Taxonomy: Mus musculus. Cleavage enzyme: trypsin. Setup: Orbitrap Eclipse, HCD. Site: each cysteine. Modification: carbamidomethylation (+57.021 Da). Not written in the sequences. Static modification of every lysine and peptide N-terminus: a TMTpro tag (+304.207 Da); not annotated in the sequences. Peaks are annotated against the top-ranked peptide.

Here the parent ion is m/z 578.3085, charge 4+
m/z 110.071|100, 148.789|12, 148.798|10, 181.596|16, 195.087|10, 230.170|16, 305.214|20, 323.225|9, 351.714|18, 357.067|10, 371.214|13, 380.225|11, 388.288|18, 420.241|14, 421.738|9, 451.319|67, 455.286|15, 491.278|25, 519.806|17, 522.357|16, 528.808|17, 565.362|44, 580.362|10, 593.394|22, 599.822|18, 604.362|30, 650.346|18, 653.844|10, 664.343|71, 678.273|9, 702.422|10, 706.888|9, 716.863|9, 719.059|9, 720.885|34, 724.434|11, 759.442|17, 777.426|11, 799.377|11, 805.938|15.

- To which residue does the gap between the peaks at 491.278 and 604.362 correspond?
  Spacing 113.084 -> leucine or isoleucine (L/I), residue mass 113.084.

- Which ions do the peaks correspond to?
  immonium H 110.071 | whole tag 305.214 | b4²⁺ 371.214 | b1 420.241 | b5²⁺ 421.738 | y1 451.319 | b2 491.278 | y2 522.357 | y3 593.394 | b3 604.362 | y4 724.434

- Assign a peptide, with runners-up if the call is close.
  N(deam)AIHTYTQAGSHMAAK (very strong, 99%)